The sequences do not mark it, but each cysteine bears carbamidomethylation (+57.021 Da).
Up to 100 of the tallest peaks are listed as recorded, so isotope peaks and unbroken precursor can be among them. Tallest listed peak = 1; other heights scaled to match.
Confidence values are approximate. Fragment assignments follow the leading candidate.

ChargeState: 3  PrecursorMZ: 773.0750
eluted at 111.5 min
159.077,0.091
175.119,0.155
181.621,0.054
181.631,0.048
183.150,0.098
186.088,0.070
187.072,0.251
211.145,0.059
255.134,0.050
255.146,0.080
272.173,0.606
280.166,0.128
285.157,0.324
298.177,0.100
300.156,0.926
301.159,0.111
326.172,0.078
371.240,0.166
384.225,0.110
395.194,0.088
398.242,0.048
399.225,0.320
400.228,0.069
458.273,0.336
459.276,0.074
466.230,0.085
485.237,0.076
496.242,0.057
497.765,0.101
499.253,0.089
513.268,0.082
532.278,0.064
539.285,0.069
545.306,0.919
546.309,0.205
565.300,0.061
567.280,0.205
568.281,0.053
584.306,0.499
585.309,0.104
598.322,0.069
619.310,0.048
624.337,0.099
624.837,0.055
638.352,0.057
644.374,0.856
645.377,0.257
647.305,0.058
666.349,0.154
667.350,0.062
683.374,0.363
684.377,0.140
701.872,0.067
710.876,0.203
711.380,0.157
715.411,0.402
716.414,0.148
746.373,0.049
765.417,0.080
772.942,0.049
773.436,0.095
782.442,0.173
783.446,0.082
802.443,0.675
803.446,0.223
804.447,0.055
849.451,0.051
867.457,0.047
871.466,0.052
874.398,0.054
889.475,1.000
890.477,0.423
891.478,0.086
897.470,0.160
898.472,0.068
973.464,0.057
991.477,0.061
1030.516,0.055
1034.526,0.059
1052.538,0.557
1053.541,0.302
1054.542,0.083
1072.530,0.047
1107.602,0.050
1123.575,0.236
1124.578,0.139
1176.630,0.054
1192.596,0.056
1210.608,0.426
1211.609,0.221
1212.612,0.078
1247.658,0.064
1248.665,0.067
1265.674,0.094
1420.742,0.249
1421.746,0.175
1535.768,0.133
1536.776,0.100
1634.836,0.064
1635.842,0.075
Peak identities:
175.119	y_1
272.173	y_2
371.240	y_3
458.273	y_4
545.306	y_5
644.374	y_6
715.411	y_7
802.443	y_8
889.475	y_9
1052.538	y_10
1123.575	y_11
1210.608	y_12
1420.742	y_14
710.876	y_14^2+
1535.768	y_15
1634.836	y_16
867.457	y_17^2+
187.072	b_2
300.156	b_3
399.225	b_4
513.268	b_5
584.306	b_6
683.374	b_7
782.442	b_8
897.470	b_9
1107.602	b_11
1265.674	b_13
255.146	y_2-NH3
871.466	y_9-H2O
1034.526	y_10-H2O
1192.596	y_12-H2O
701.872	y_14-H2O^2+
496.242	b_5-NH3
567.280	b_6-NH3
666.349	b_7-NH3
765.417	b_8-NH3
1176.630	b_12-H2O
1247.658	b_13-H2O
159.077	a_2
183.150	internal PL-CO
186.088	internal NA
211.145	internal PL
280.166	internal PLS-H2O
285.157	internal VNA
298.177	internal PLS
326.172	internal DPL
384.225	internal VNAV
398.242	internal ALVN
532.278	internal PLSAY
619.310	internal PLSAYS
301.159	b_3 isotope
400.228	b_4 isotope
459.276	y_4 isotope
546.309	y_5 isotope
568.281	b_6-NH3 isotope
585.309	b_6 isotope
645.377	y_6 isotope
667.350	b_7-NH3 isotope
684.377	b_7 isotope
711.380	y_14^2+ isotope
716.414	y_7 isotope
783.446	b_8 isotope
803.446	y_8 isotope
804.447	y_8 2nd isotope
890.477	y_9 isotope
891.478	y_9 2nd isotope
898.472	b_9 isotope
1053.541	y_10 isotope
1054.542	y_10 2nd isotope
1124.578	y_11 isotope
1211.609	y_12 isotope
1212.612	y_12 2nd isotope
1248.665	b_13-H2O isotope
1421.746	y_14 isotope
1536.776	y_15 isotope
1635.842	y_16 isotope
Sequence: DALVNAVVDPLSAYSSAVSSVPR
Match probability: 0.99
Modifications: none
Formula: C101H165N27O35
Precursor error: +3.0 ppm
Intensity explained: 91%
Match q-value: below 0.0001
Neutral mass: 2316.203 Da

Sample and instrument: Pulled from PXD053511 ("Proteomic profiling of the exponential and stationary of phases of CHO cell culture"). Origin (species): Cricetulus griseus. Enzyme used for proteolysis: trypsin. How were the spectra acquired? On Orbitrap Eclipse, using HCD.